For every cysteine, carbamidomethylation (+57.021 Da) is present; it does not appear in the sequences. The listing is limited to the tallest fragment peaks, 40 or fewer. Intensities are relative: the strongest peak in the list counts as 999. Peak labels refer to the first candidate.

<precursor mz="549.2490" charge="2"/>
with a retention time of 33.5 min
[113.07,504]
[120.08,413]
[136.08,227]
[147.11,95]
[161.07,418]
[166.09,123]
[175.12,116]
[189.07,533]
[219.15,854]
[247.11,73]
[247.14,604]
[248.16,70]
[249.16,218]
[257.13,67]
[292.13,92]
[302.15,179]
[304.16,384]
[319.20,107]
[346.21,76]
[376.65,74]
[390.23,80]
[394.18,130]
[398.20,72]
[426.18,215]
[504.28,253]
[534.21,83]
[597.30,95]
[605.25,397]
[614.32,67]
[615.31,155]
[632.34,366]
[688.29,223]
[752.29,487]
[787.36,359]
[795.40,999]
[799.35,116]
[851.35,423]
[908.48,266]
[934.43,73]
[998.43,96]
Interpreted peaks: {"y1": 175.12, "y2": 304.16, "y4": 534.21, "y5": 605.25, "y6": 752.29, "y6++": 376.65, "y7": 851.35, "y7++": 426.18, "y8": 998.43, "b2": 247.14, "b3": 346.21, "y6-CH4SO": 688.29, "y7-CH4SO": 787.36, "y7-CH4SO++": 394.18, "y8-CH4SO": 934.43, "b6-CH4SO": 615.31, "a2": 219.15, "int VM[+15.9949]": 247.11, "immonium F": 120.08}
Putative peptide: VFVM[+15.9949]ADDER 99%
Modifications: oxidation on M4; Mass error: -2.2 ppm; Share of listed intensity explained: 51%; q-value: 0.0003; Source protein: glycine--tRNA ligase (AXG93_4804s1110, A0A176VQ75); Protein positions: 974-982; Taxon: Marchantia polymorpha; Precursor neutral mass: 1096.483 Da; Order taken from the database: none

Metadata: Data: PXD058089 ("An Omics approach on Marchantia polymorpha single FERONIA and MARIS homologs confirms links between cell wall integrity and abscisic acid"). Sample origin: Marchantia polymorpha. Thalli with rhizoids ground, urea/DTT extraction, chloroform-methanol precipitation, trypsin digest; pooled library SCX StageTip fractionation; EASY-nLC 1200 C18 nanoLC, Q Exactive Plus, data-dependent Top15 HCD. Sample details: run type: fraction series; material: thallus with rhizoids; pooled conditions: Tak-1, Tak-2, Mpfer-1, Mpmri-1; extract: strong cation exchange fractionation; fraction: SCX fraction 5. enzyme=trypsin. Mass spectrometer Q Exactive Plus, fragmentation HCD.